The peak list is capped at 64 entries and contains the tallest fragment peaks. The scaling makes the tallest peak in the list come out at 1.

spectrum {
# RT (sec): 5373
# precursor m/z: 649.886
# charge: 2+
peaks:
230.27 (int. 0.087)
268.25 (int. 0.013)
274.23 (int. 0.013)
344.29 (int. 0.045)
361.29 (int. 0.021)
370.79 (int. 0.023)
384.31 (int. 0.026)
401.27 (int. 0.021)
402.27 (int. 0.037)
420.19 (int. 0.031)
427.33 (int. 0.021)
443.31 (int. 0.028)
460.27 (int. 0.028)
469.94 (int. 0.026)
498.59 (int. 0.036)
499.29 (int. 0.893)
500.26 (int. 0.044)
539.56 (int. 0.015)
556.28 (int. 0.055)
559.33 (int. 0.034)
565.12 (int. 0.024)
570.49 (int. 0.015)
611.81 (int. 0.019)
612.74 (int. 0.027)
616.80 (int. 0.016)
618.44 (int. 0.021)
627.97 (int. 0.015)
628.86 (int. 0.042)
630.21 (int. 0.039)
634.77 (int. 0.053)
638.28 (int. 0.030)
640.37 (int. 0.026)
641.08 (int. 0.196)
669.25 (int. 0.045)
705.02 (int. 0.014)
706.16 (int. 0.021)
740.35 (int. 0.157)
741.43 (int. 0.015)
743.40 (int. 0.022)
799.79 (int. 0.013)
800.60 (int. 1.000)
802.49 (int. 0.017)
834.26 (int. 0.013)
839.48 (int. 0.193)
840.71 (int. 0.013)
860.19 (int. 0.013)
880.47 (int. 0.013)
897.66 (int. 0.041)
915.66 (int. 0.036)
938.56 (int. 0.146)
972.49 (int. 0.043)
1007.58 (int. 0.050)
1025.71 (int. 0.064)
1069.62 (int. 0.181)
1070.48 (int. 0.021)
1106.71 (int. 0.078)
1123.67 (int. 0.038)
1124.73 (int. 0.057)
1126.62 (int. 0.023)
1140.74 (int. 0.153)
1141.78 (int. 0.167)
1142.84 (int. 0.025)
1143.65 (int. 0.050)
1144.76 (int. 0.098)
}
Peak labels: 274.23 is y2 +VR, 361.29 is y3 +S, 460.27 is y4 +V, 559.33 is y5 +V, 743.40 is y7 +LA, 800.60 is y8 +G, 915.66 is y9 +D, 972.49 is y10 +G, 384.31 is b2 +(tmt)-PG, 499.29 is b3 +D, 556.28 is b4 +G, 669.25 is b5 +L, 740.35 is b6 +A, 839.48 is b7 +V, 938.56 is b8 +V, 1025.71 is b9 +S, 1124.73 is b10 +V, 344.29 is y3-17, 443.31 is y4-17, 897.66 is y9-18, 1007.58 is b9-18, 1106.71 is b10-18, 641.08 is parent-18^2, 500.26 is b3 M+1, 741.43 is b6 M+1
Top candidate: (tmt)-PGDGLAVVSVR
Est. probability: 0.99
PTMs: a TMT 6/10/11-plex tag on the N-terminus | Calculated mass: 1297.7557 Da | Intensity explained: 69% | Cleavages seen: 10 of 10 | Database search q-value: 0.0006 | Observed mass: 1297.757 Da

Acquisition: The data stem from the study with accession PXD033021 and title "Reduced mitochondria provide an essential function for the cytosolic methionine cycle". The sample analysed here came from Paratrimastix pyriformis. Sample details: material: cells; tmt channels: differential centrifugation subcellular fractions (LOPIT). Proteins were cut into peptides with trypsin. Spectra were recorded on Orbitrap Fusion using CID fragmentation. Fragment masses are of low resolution, good to about 0.5 m/z.